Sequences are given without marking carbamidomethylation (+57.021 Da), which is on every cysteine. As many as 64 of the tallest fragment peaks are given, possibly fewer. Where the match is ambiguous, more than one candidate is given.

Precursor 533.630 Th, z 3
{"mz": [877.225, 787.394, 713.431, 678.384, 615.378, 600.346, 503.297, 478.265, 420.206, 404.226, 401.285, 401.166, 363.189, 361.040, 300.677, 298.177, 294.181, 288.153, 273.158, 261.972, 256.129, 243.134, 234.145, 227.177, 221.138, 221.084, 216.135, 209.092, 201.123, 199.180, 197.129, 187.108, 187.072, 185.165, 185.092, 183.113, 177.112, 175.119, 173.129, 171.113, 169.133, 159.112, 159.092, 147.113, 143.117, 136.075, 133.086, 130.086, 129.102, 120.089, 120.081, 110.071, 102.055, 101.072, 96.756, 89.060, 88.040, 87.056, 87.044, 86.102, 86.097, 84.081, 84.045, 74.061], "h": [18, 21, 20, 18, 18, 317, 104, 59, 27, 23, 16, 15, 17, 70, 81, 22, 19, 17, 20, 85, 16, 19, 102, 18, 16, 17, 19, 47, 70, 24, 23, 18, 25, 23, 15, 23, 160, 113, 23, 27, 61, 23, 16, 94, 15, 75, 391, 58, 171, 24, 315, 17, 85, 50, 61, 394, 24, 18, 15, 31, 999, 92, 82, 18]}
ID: VSSIVDADVLPVTQR [almost certain]
Modifications: none
Molecular formula: C69H119N19O24
Monoisotopic mass: 1597.8675 Da
Bond coverage: 6 of 14
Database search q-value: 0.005
Source protein: Uncharacterized protein (TRIADDRAFT_14573, B3RJG6)
Location: 108-122
Observed mass: 1597.868 Da
Stretches of unproven order: V1-S2, S3-V9, T13-Q14
Peak identities:
ion	m/z
immonium T	74.06
immonium Q-NH3	84.05
immonium L/I	86.10
immonium D	88.04
immonium Q	101.07
a2	159.11
y1	175.12
b2	187.11
b3-H2O	256.13
internal SSI	288.15
internal PVT	298.18
y5²⁺	300.68
internal VDAD	401.17
y3	404.23
y4	503.30
y5	600.35
y6	713.43

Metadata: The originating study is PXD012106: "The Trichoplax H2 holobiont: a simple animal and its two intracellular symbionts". This one is from Trichoplax sp. H2. Sample details: material: whole animals. Peptides were produced with trypsin as the protease. Acquired on Q Exactive with HCD.